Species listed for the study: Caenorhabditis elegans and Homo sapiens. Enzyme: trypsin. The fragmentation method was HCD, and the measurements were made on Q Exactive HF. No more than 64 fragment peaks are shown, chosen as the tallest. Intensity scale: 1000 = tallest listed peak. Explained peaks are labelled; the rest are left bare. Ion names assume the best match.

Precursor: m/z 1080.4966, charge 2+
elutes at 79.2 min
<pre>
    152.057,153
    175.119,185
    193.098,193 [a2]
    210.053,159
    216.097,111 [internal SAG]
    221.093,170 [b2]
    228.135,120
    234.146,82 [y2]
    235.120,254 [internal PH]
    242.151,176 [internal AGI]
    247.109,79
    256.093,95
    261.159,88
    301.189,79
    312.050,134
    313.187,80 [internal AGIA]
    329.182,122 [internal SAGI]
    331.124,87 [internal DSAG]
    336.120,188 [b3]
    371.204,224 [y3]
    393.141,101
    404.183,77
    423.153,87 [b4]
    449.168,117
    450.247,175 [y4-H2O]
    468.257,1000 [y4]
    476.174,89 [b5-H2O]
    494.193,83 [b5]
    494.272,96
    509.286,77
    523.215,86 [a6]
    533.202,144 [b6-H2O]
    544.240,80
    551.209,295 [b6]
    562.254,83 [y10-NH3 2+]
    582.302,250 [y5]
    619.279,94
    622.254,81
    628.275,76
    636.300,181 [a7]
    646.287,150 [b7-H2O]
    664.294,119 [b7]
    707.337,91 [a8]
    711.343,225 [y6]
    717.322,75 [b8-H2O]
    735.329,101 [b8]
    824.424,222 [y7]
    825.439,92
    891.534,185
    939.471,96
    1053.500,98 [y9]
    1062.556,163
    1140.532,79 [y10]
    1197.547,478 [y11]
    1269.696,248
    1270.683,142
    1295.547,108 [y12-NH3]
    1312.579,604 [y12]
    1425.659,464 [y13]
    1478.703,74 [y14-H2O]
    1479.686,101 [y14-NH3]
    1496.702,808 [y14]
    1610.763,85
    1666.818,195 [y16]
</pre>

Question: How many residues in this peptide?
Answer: 21 residues long.

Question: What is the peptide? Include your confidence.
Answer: GYDSAGIAIDGSNDIENPHSK
How sure: secure, 99%